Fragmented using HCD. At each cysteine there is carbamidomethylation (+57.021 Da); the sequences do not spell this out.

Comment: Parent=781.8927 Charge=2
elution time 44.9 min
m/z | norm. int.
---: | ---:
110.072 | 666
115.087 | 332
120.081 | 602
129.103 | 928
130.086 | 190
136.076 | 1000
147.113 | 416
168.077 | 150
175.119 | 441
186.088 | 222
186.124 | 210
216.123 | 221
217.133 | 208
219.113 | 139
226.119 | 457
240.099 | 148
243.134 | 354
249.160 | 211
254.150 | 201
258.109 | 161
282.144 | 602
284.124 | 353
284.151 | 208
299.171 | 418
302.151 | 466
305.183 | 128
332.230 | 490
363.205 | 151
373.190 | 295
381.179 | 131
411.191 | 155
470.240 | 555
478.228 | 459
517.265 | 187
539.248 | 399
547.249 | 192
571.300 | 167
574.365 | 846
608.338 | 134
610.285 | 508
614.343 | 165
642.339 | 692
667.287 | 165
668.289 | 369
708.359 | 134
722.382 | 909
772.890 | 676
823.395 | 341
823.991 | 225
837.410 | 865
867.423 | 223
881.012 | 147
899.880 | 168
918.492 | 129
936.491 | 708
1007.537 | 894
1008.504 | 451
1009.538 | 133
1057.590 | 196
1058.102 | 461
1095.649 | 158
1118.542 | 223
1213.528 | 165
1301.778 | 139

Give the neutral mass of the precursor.
1561.771 Da, calculated as (m/z − 1.00728) × 2.

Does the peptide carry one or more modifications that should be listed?
No, there is none to report.

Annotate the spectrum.
mz,ion
147.113,y(1) +K
332.230,y(3) +GK
608.338,y(5) +FE
722.382,y(6) +N
837.410,y(7) +D
936.491,y(8) +V
186.088,b(2) +QG
299.171,b(3) +L
129.103,y(1)-H2O
130.086,y(1)-NH3
1118.542,y(10)-NH3
168.077,b(2)-H2O
282.144,b(3)-NH3
411.191,b(4)-NH3
539.248,b(5)-NH3
610.285,b(6)-NH3
708.359,b(7)-H2O
823.395,b(8)-H2O
1213.528,b(11)-H2O
772.890,parent-H2O²⁺
120.081,Imm-F

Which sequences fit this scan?
QGLEQAVDNFEGKK
Posterior probability: 99%
Not ruled out: none close

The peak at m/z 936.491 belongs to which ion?
That's y(8) at m/z 936.491, in other words the last 8 residues (VDNFEGKK), charge 1+.

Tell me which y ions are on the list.
y1, y3, y5, y6, y7 and y8.

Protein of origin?
BAG family molecular chaperone regulator 3 (BAG3, O95817), residues 433 to 446.